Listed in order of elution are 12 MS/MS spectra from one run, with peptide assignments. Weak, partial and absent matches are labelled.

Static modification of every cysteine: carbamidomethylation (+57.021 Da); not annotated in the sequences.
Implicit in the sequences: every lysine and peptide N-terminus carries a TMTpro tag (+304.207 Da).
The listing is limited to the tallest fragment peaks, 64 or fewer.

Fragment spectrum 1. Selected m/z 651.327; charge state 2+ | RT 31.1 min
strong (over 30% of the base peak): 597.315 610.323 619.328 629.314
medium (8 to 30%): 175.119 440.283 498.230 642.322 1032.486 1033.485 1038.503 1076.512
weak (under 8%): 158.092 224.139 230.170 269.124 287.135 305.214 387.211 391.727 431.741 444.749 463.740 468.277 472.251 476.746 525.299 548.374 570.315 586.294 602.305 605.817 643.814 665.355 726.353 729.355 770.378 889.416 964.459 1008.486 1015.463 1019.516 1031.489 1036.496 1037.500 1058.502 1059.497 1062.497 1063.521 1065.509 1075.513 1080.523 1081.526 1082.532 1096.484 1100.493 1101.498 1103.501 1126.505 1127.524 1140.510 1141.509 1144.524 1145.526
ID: YGM(+15.99)GTS(-18.01)VER (doubtful, 35%); another sequence or form (leaning, 65%)
Matched peaks:
- y1-17, 158.09
- y1, 175.12
- y2-17, 287.14
- whole tag, 305.21
- a1, 440.28
- b1, 468.28
- y4, 472.25
- b2, 525.30
- precursor-64(2+), 619.33
- precursor-18(2+), 642.32
- b4-64, 665.36
- b4, 729.36
- y8-64, 770.38
- b8, 1127.52

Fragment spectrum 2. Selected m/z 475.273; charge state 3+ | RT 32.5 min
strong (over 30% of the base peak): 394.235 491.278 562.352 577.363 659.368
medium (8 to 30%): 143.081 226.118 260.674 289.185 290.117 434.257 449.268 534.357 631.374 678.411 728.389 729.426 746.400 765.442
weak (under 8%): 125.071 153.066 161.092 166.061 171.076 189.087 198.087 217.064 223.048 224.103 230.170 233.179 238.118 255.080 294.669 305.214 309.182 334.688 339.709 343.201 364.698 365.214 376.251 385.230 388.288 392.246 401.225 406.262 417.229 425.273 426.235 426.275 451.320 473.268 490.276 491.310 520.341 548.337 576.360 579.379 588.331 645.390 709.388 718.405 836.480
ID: EGPASTGS(-18.01)K (fairly confident, 90%)
Matched peaks:
- internal ST-28, 161.09
- internal ST-18, 171.08
- internal ST, 189.09
- internal GPA, 226.12
- y2(2+), 260.67
- y3(2+), 289.19
- whole tag, 305.21
- y4(2+), 339.71
- a1, 406.26
- b1, 434.26
- y1, 451.32
- b2-18, 473.27
- b2, 491.28
- y2, 520.34
- y3, 577.36
- b3, 588.33
- a4, 631.37
- b4, 659.37
- y4, 678.41
- a5, 718.41
- b5-18, 728.39
- b5, 746.40
- y5, 765.44
- y6, 836.48

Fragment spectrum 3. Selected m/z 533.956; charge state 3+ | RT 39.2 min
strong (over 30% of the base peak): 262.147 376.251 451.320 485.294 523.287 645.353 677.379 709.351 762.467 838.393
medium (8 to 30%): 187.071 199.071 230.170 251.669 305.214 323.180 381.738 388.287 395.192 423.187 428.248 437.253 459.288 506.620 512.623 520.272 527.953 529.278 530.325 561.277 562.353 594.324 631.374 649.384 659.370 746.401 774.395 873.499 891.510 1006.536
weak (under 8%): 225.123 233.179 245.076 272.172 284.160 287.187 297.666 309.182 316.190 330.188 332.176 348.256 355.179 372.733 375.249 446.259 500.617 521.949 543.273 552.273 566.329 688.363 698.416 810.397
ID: AM(+15.99)ADELS(-18.01)EK (leaning, 75%); AM(+15.99)ADELSE(-18.01)K (doubtful, 15%)
The site of the modification is ambiguous.
Matched peaks for the first candidate:
- internal AD, 187.07
- internal S(-18.01)E, 199.07
- internal DE, 245.08
- whole tag, 305.21
- y3-18(2+), 316.19
- a1, 348.26
- y4-18(2+), 372.73
- b1, 376.25
- y4(2+), 381.74
- y5-18(2+), 437.25
- y5(2+), 446.26
- y1, 451.32
- b2-64, 459.29
- precursor-64(3+), 512.62
- b2, 523.29
- precursor-18(3+), 527.95
- b3-64, 530.33
- y2-18, 562.35
- a3, 566.33
- b3, 594.32
- y3-18, 631.37
- b4-64, 645.35
- y3, 649.38
- b4, 709.35
- y4, 762.47
- b5-64, 774.40
- a5, 810.40
- b5, 838.39
- y5-18, 873.50
- y5, 891.51
- y6, 1006.54

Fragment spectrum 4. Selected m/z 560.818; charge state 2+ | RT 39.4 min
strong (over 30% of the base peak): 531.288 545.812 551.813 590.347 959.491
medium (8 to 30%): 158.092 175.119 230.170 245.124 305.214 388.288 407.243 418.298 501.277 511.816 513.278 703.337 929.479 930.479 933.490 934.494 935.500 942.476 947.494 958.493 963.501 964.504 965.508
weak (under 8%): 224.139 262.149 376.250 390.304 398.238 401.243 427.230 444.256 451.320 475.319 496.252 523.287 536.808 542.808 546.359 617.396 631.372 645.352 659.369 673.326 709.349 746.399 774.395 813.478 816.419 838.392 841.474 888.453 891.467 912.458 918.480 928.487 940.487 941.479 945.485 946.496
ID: LGDSS(-18.01)LSR (fairly confident, 85%); another sequence or form (doubtful, 15%)
Matched peaks:
- y1-17, 158.09
- y1, 175.12
- y2-17, 245.12
- y2, 262.15
- whole tag, 305.21
- a1, 390.30
- b1, 418.30
- y4-17, 427.23
- y4, 444.26
- b2, 475.32
- y5-18, 513.28
- y5, 531.29
- precursor-18(2+), 551.81
- b3, 590.35
- b4-18, 659.37
- y7, 703.34
- b5, 746.40
- b6-18, 841.47

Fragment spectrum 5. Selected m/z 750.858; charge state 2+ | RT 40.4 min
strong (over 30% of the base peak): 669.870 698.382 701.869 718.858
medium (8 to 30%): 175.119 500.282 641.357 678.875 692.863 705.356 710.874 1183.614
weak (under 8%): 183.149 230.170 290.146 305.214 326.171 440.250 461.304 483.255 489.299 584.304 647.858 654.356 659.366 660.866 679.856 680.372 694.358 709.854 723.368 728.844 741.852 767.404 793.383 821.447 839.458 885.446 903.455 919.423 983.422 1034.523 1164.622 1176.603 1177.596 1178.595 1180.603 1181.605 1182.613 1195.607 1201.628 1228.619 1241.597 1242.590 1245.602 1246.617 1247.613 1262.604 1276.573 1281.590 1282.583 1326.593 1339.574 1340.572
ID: PSM(+15.99)S(+79.97)PTPLDR (confident, 99%)
Matched peaks:
- y1, 175.12
- y2, 290.15
- whole tag, 305.21
- internal PLD, 326.17
- a2, 461.30
- y4-17, 483.26
- b2, 489.30
- y4, 500.28
- y5-17, 584.30
- y6-18, 680.37
- y6, 698.38
- precursor-98(2+), 701.87
- b4-98, 705.36
- precursor-64(2+), 718.86
- precursor-18(2+), 741.85
- y7-98, 767.40
- b6-98, 903.46
- b6-18, 983.42
- b9-98, 1228.62
- b9-64, 1262.60
- b9, 1326.59

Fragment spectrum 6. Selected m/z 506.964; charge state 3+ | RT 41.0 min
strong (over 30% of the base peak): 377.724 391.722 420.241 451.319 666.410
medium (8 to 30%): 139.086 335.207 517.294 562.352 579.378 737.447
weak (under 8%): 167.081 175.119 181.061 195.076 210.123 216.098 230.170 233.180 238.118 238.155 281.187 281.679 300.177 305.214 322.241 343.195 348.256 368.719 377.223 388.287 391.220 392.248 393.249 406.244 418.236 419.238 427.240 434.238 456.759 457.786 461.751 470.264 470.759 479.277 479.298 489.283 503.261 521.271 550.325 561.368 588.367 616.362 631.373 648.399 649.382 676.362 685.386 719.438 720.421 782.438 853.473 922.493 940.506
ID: DPVS(-18.01)PASQK (fairly confident, 90%)
Matched peaks:
- internal S(-18.01)P-28, 139.09
- internal S(-18.01)P, 167.08
- internal SQ, 216.10
- internal S(-18.01)PA, 238.12
- y2-17(2+), 281.68
- whole tag, 305.21
- a1, 392.25
- b1, 420.24
- internal PVS(-18.01)PA, 434.24
- y1, 451.32
- b2, 517.29
- internal PVS(-18.01)PAS, 521.27
- y8(2+), 550.33
- y2-18, 561.37
- y2-17, 562.35
- y2, 579.38
- a3, 588.37
- b3, 616.36
- y3-18, 648.40
- y3-17, 649.38
- y3, 666.41
- b4, 685.39
- y4-18, 719.44
- y4-17, 720.42
- y4, 737.45
- b5, 782.44
- b6, 853.47
- b7-18, 922.49
- b7, 940.51

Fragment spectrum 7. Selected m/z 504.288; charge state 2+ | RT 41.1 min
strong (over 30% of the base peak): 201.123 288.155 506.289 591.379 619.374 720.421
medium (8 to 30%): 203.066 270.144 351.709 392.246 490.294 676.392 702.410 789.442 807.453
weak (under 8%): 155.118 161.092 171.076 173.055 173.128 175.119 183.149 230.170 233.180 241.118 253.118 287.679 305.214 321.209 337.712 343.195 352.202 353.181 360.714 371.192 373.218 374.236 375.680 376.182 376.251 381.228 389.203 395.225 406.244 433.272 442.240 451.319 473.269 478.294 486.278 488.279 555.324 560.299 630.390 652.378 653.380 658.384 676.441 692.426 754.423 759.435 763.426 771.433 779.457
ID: SNITS(-18.01)LS (leaning, 70%); SNITSLS(-18.01) (doubtful, 20%)
The site of the modification is ambiguous.
Matched peaks for the first candidate:
- internal TS(-18.01), 171.08
- y2-18, 201.12
- y3-18, 270.14
- y3, 288.16
- whole tag, 305.21
- y4-18, 371.19
- y4, 389.20
- b1, 392.25
- a2, 478.29
- b2-18, 488.28
- b2, 506.29
- a3, 591.38
- b3, 619.37
- a4, 692.43
- b4-18, 702.41
- b4, 720.42
- b5-18, 771.43
- b5, 789.44

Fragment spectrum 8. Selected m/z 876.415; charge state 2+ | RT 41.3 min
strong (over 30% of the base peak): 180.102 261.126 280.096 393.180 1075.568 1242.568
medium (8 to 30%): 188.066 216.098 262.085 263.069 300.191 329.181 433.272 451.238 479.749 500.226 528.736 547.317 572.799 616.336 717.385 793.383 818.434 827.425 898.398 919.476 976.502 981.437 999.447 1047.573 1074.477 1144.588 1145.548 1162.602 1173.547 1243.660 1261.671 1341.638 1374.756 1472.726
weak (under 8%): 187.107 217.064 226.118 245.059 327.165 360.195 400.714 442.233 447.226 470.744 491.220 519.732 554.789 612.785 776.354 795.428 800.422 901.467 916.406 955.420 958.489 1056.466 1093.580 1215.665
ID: QNS(+79.97)TTTGVSVIM(+15.99)N (fairly confident, 95%)
Matched peaks:
- internal VS, 187.11
- y2-64, 216.10
- internal IM(+15.99), 261.13
- y2-18, 262.09
- y2-17, 263.07
- y2, 280.10
- internal SVI, 300.19
- y3-64, 329.18
- internal VIM(+15.99), 360.20
- y3, 393.18
- b1, 433.27
- internal SVIM(+15.99), 447.23
- b2, 547.32
- b3-98, 616.34
- b4-98, 717.39
- b5-98, 818.43
- precursor-98(2+), 827.43
- b5-18, 898.40
- b5, 916.41
- b6-98, 919.48
- b7-98, 976.50
- b6-18, 999.45
- b7-18, 1056.47
- b7, 1074.48
- b8-98, 1075.57
- a8, 1145.55
- b9-98, 1162.60
- b8, 1173.55
- b9-18, 1242.57
- b10-98, 1261.67
- b10-18, 1341.64
- b11-98, 1374.76
- b11, 1472.73

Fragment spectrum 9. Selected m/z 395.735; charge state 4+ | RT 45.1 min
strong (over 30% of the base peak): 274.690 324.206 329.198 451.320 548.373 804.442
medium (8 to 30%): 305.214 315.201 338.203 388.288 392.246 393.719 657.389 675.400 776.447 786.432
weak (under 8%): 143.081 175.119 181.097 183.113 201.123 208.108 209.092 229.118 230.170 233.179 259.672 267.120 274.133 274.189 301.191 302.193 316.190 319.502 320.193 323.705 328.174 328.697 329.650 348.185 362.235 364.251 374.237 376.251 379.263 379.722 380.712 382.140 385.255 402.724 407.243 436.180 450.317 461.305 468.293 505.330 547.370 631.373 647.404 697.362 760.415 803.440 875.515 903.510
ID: SLS(-18.01)TEVEPK (tentative, 60%); SLST(-18.01)EVEPK (doubtful, 30%)
The site of the modification is ambiguous.
Matched peaks for the first candidate:
- internal LS(-18.01), 183.11
- internal EV-28, 201.12
- internal EV, 229.12
- y2(2+), 274.69
- whole tag, 305.21
- a1, 364.25
- b1, 392.25
- y1, 451.32
- b2, 505.33
- y2, 548.37
- a4, 647.40
- b4-18, 657.39
- b4, 675.40
- a5, 776.45
- b5-18, 786.43
- b5, 804.44
- a6, 875.52
- b6, 903.51

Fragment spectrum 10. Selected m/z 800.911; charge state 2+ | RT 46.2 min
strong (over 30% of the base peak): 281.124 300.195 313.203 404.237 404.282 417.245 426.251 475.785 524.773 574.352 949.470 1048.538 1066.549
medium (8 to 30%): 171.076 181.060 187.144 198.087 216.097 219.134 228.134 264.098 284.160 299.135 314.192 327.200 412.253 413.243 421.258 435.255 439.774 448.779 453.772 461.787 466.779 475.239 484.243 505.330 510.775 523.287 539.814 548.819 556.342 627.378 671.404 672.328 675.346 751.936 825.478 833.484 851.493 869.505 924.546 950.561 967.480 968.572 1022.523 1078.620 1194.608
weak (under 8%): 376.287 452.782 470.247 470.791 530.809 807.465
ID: VTS(+79.97)PPTVQSTIS (confident, 99%)
Matched peaks:
- y2, 219.13
- a1, 376.29
- b1, 404.28
- b2, 505.33
- internal PPTVQ, 523.29
- b3-98, 574.35
- b4-98, 671.40
- b3, 672.33
- b6-98, 869.51
- b6-18, 949.47
- b6, 967.48
- b7-98, 968.57
- b7-18, 1048.54
- b7, 1066.55
- b8, 1194.61

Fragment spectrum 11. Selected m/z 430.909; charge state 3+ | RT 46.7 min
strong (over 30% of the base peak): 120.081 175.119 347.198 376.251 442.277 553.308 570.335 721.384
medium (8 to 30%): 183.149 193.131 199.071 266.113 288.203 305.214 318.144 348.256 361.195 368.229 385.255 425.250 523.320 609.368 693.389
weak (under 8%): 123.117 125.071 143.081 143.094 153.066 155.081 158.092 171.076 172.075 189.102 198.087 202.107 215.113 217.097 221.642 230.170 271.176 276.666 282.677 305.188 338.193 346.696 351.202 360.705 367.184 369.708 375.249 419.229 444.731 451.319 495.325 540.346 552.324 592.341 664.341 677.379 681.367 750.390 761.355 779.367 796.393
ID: AFS(-18.01)EQGPLR (leaning, 65%); AFSE(-18.01)QGPLR (doubtful, 25%)
The site of the modification is ambiguous.
Matched peaks for the first candidate:
- imm F, 120.08
- internal GP, 155.08
- y1-17, 158.09
- internal S(-18.01)E-28, 171.08
- y1, 175.12
- internal FS(-18.01)-28, 189.10
- y3(2+), 193.13
- internal S(-18.01)E, 199.07
- internal FS(-18.01), 217.10
- y4(2+), 221.64
- y2-17, 271.18
- y2, 288.20
- whole tag, 305.21
- a1, 348.26
- y3-17, 368.23
- b1, 376.25
- y3, 385.26
- y4-17, 425.25
- y4, 442.28
- a2, 495.33
- b2, 523.32
- y5-17, 553.31
- y5, 570.34
- b3, 592.34
- y6-18, 681.37
- a4, 693.39
- b4, 721.38
- y7-18, 750.39

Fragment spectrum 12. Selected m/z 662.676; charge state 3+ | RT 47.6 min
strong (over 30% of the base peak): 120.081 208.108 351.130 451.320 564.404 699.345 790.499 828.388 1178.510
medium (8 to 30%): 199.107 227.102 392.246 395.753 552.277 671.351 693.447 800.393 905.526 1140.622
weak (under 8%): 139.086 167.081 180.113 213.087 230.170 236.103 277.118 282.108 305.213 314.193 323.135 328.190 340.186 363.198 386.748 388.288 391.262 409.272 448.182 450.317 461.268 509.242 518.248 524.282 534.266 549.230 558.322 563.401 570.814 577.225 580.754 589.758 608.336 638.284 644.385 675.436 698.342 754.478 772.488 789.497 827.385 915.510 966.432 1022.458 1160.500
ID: SCFESS(-18.01)PDPELK (tentative, 50%); SCFES(-18.01)SPDPELK (tentative, 40%)
The site of the modification is ambiguous.
Matched peaks for the first candidate:
- imm F, 120.08
- internal S(-18.01)P-28, 139.09
- internal S(-18.01)P, 167.08
- internal PE-28, 199.11
- internal PD, 213.09
- internal PE, 227.10
- internal FE, 277.12
- internal S(-18.01)PD, 282.11
- whole tag, 305.21
- internal PEL, 340.19
- y4-18(2+), 386.75
- b1, 392.25
- y4(2+), 395.75
- y1, 451.32
- a2, 524.28
- b2-18, 534.27
- b2, 552.28
- y2, 564.40
- y8-18(2+), 570.81
- a3, 671.35
- y3-18, 675.44
- y3, 693.45
- b3, 699.35
- y4-18, 772.49
- y4, 790.50
- a4, 800.39
- b4, 828.39
- y5, 905.53
- b6-18, 966.43
- y8-18, 1140.62
- b8-18, 1178.51

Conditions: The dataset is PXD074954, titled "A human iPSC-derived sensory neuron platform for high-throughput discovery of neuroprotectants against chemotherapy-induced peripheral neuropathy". Species sampled: Homo sapiens. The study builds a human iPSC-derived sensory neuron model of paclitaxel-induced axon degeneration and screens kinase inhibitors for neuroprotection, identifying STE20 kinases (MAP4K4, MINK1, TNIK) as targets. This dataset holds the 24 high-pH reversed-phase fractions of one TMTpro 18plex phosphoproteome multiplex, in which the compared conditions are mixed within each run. Sample conditions: run type: fraction series; extract: Fe-NTA phosphopeptide enrichment; fraction: 2. Peptides were generated by digestion with trypsin. The peptide ions were fragmented by HCD; the mass spectrometer was Orbitrap Ascend.